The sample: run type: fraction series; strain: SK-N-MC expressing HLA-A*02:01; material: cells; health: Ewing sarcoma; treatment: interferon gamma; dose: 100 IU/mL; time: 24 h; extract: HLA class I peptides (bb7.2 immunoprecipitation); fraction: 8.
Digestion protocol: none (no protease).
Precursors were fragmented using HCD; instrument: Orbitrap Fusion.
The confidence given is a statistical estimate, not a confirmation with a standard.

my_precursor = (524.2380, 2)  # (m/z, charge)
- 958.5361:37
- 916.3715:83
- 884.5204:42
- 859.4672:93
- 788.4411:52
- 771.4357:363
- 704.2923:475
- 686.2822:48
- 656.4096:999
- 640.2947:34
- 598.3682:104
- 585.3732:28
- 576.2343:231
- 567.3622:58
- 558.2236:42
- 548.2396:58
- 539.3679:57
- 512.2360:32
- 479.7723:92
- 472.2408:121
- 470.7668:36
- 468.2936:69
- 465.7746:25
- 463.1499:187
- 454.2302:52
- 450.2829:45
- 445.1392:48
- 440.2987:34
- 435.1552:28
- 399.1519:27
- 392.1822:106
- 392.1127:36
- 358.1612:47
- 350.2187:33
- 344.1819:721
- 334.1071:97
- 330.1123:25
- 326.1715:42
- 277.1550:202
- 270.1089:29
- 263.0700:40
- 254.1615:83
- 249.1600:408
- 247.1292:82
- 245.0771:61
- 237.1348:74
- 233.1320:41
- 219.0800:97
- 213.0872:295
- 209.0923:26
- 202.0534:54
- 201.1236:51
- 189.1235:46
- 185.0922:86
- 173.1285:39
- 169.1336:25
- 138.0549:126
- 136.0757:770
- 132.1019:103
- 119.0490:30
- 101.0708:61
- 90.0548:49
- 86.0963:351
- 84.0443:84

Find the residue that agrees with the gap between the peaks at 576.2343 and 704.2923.
Difference 128.0580, in line with glutamine (Q) (residue mass 128.0586).

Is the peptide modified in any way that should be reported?
Yes, the peptide is modified: oxidation on M2.

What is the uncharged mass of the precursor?
Evaluating 2 × (m/z − 1.00728) gives 1046.461 Da.

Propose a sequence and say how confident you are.
AM(+15.99)DEIQPDL
Confidence: 99%

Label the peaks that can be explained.
84.0443 = imm(E-H2O); 86.0963 = imm(L/I); 101.0708 = imm(Q); 132.1019 = y1; 219.0800 = b2; 247.1292 = y2; 270.1089 = b3-CH4SO; 326.1715 = y3-H2O; 334.1071 = b3; 344.1819 = y3; 358.1612 = int DEI; 392.1127 = int M(+15.99)DE; 399.1519 = b4-CH4SO; 435.1552 = a4; 445.1392 = b4-H2O; 454.2302 = y4-H2O; 463.1499 = b4; 472.2408 = y4; 512.2360 = b5-CH4SO; 548.2396 = a5; 558.2236 = b5-H2O; 576.2343 = b5; 640.2947 = b6-CH4SO; 686.2822 = b6-H2O; 704.2923 = b6; 916.3715 = b8